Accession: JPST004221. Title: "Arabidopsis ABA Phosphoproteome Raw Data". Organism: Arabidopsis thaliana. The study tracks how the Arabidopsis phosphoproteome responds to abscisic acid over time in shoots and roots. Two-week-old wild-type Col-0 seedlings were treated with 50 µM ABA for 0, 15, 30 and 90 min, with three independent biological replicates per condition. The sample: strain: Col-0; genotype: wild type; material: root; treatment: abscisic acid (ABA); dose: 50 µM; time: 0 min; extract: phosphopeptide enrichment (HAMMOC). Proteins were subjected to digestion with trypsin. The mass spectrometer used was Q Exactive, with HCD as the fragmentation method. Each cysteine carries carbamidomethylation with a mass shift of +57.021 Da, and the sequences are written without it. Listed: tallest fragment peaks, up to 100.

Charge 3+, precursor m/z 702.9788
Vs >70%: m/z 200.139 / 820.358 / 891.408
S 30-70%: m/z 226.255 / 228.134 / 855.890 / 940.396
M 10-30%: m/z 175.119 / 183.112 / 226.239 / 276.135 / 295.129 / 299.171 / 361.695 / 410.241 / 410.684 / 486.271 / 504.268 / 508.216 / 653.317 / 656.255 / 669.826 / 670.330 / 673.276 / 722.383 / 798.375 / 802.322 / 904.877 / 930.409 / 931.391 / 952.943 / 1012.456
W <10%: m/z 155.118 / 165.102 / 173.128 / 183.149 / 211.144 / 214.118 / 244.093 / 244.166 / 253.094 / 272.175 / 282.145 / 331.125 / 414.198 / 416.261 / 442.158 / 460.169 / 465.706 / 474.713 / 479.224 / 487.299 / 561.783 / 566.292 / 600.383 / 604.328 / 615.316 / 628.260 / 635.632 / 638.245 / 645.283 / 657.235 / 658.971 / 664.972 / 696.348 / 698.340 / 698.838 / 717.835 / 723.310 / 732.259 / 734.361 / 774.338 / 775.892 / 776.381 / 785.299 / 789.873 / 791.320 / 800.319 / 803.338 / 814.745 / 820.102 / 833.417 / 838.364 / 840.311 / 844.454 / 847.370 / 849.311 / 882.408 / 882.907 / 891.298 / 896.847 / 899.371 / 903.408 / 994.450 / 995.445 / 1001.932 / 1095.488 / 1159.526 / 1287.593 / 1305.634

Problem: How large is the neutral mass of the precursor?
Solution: By the relation M = (m/z − 1.00728) × 3, M is 2105.915 Da.

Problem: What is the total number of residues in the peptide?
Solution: Length: 19 residues.

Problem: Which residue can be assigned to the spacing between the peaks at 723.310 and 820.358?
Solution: Subtraction gives 97.048, which matches the residue mass of proline (P) (97.053).

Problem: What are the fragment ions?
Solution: b3 at 244.093; y2 at 244.166; b4 at 331.125; y7-H3PO4++ at 361.695; y4-H3PO4 at 410.241; y7++ at 410.684; b5-H2O at 442.158; b5 at 460.169; y8-H2O++ at 465.706; y8++ at 474.713; int PLFQ at 486.271; y4 at 508.216; y11-H3PO4++ at 604.328; a7 at 645.283; y11++ at 653.317; b7-NH3 at 656.255; precursor-H3PO4+++ at 670.330; b7 at 673.276; y12++ at 717.835; y7-H3PO4 at 722.383; y6 at 723.310; b8-NH3 at 785.299; b8 at 802.322; y7-NH3 at 803.338; y7 at 820.358; b9 at 899.371; y8-H2O at 930.409; y8-NH3 at 931.391; b10-H2O at 994.450; b10-NH3 at 995.445; b10 at 1012.456; y9 at 1095.488; b11 at 1159.526; b12 at 1287.593; y11 at 1305.634

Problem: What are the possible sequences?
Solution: GADSENVEPLFQPTNPS(ph)PK, probability 90%

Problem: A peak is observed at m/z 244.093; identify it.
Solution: m/z 244.093 is due to b3, that is, the first 3 residues (GAD), charge 1+.

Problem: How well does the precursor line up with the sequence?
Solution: Theory gives m/z 702.9842; the error is then -7.6 ppm.

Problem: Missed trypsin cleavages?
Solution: No, none.